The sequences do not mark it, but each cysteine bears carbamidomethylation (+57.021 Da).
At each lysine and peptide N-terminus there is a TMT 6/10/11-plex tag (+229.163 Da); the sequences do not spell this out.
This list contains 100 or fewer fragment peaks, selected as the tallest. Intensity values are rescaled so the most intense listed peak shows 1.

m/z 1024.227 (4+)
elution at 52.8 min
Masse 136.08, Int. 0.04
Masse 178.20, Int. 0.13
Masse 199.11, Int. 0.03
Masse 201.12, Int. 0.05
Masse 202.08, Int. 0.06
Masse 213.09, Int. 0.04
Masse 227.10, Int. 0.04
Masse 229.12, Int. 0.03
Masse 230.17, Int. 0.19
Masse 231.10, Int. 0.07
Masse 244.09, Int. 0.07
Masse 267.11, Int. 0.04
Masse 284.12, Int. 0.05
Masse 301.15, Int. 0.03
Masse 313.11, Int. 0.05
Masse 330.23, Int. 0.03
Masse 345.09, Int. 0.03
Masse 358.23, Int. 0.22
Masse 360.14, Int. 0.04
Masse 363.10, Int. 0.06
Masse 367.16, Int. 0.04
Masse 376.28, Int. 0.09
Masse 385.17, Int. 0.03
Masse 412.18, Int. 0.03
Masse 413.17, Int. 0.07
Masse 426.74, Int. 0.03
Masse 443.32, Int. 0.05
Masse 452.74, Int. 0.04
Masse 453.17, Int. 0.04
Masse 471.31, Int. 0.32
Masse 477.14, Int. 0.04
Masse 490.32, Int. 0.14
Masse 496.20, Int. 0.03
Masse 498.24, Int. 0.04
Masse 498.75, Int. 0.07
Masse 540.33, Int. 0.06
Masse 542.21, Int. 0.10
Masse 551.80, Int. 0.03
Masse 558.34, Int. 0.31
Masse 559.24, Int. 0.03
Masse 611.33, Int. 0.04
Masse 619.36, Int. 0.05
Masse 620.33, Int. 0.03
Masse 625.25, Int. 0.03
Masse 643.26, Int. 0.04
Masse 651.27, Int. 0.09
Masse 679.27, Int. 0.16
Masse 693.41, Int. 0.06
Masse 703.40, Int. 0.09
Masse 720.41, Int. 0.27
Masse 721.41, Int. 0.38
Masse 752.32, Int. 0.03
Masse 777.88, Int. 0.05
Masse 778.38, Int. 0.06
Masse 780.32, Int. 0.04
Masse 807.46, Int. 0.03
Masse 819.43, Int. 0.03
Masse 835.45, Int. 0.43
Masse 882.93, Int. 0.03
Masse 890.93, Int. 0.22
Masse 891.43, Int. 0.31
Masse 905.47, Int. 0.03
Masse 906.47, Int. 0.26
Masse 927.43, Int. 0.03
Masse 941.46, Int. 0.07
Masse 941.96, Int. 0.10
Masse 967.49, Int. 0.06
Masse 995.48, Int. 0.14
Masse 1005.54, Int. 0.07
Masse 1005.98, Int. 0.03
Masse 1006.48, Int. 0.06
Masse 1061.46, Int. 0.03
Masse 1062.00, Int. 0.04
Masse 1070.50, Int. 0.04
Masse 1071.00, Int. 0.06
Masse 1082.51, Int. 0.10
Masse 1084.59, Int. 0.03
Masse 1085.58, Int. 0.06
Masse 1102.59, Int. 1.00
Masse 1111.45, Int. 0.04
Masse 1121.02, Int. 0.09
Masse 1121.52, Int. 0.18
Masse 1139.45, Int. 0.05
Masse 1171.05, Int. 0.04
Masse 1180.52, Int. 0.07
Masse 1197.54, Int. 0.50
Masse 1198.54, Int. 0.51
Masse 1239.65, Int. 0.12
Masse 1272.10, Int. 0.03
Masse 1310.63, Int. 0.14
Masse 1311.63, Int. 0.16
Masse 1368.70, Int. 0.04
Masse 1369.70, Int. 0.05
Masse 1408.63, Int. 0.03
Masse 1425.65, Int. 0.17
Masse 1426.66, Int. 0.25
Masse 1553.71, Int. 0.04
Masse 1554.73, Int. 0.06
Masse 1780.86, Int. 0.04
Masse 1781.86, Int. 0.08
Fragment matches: 376.28: y1; 490.32: y2; 619.36: y3; 720.41: y4; 906.47: y6; 1005.54: y7; 1102.59: y8; 551.80: y8++; 1239.65: y9; 620.33: y9++; 1368.70: y10; 777.88: y12++; 1780.86: y14; 890.93: y14++; 941.46: y15++; 1005.98: y16++; 1070.50: y17++; 1121.02: y18++; 358.23: b1; 471.31: b2; 558.34: b3; 721.41: b4; 835.45: b5; 995.48: b6; 1082.51: b7; 1197.54: b8; 1310.63: b9; 1425.65: b10; 1553.71: b11; 1084.59: y8-H2O; 611.33: y9-H2O++; 540.33: b3-H2O; 703.40: b4-H2O; 1180.52: b8-NH3; 1408.63: b10-NH3; 330.23: a1; 443.32: a2; 693.41: a4; 807.46: a5; 967.49: a6; 199.11: internal-TP; 201.12: internal-IS; 202.08: internal-SN; 213.09: internal-TE-H2O; 227.10: internal-PE; 229.12: internal-DL; 231.10: internal-TE; 244.09: internal-DQ; 267.11: internal-EH; 284.12: internal-PEG; 301.15: internal-SNV; 345.09: internal-CSD-H2O; 360.14: internal-TEE; 363.10: internal-CSD; 385.17: internal-TPEG; 413.17: internal-PEGE; 453.17: internal-GEEH; 477.14: internal-NCSD; 542.21: internal-PEGEE; 679.27: internal-PEGEEH; 136.08: immonium Y; 230.17: tag ion; 778.38: y12++ isotope; 891.43: y14++ isotope; 941.96: y15++ isotope; 1006.48: y16++ isotope; 1071.00: y17++ isotope; 1121.52: y18++ isotope; 1198.54: b8 isotope; 1311.63: b9 isotope; 1369.70: y10 isotope; 1426.66: b10 isotope; 1781.86: y14 isotope
Proposed sequence: QISYNCSDLDQSNVTEETPEGEEHPVADTENK
Match probability: 99%
Elemental formula: C164[13C]8H267N43[15N]2O68S
Theoretical neutral mass: 4092.8748 Da
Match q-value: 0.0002
Order taken from the database: S12-V14, P19-E20, G21-E22, A27-D28

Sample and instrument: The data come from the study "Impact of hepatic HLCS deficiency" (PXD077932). The origin of the sample is Mus musculus. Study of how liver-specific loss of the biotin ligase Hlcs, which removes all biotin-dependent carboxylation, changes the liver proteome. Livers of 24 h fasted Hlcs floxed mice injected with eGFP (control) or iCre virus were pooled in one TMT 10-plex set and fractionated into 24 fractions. Enzymatic digestion was performed using trypsin. Data were collected with HCD fragmentation on Orbitrap Fusion Lumos.